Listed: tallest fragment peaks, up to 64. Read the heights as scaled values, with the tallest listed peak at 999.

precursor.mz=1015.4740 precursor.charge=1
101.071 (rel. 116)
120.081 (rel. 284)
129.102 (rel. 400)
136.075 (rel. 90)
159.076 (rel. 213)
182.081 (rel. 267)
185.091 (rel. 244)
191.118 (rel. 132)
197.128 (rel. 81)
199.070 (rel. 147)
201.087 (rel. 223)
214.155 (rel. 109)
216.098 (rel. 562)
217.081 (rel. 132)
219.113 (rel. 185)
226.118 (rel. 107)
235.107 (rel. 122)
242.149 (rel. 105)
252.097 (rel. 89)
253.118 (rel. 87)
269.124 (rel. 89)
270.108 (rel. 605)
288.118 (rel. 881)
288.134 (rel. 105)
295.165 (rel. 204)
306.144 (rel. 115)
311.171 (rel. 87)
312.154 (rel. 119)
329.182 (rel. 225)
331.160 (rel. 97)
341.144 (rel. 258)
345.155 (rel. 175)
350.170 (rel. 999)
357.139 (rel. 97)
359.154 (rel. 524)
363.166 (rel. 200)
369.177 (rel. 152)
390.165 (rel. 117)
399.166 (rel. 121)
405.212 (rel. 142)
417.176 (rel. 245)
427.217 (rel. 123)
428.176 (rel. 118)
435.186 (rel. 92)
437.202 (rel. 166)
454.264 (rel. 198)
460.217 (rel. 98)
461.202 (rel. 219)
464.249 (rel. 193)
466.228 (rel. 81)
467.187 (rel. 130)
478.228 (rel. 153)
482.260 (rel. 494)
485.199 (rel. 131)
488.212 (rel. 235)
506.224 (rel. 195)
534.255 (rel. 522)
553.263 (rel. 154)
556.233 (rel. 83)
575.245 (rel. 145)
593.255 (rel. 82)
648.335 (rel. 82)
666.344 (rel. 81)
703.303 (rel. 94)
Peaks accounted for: 288.118 b3, 359.154 b4, 120.081 immonium F, 182.081 y1, 341.144 b4-H2O, 488.212 b5-H2O, 329.182 int. SQL, 159.076 b2, 295.165 y2, 363.166 int. FSQ, 506.224 b5, 345.155 int. FSQ-H2O, 478.228 a5, 575.245 b6-H2O, 405.212 y3-H2O, 101.071 immonium Q, 306.144 int. AFS, 288.134 int. AFS-H2O, 331.160 a4, 703.303 b7-H2O, 435.186 int. SEAF, 136.075 immonium Y, 311.171 int. SQL-H2O, 593.255 b6
Assignment: ASEAFSQLY
Conf.: almost certain
Mods: none; Theoretical neutral mass: 1014.4658 Da; Intensity explained: 38%; Bonds covered: 7 of 8; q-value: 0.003; Measured neutral mass: 1014.467 Da; Order not fixed by the main ion series: A1-S2

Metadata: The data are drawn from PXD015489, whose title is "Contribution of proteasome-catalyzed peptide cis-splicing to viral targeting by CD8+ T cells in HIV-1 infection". The material is from Homo sapiens. The study asks whether proteasome-catalyzed peptide cis-splicing generates HLA class I-bound HIV-1 epitopes on infected cells. HLA-I peptides were immunoprecipitated from HIV-1-infected and uninfected human cell lines (C8166 T cells and CD4.221 single HLA allele transfectants) and sequenced de novo by LC-MS/MS to find spliced viral peptides. Experimental condition: strain: C8166; material: T cell line cells; treatment: uninfected; extract: HLA class I-bound peptides (W6/32 immunoprecipitation). These are peptides measured without any protease digest. Instrument: Orbitrap Fusion Lumos.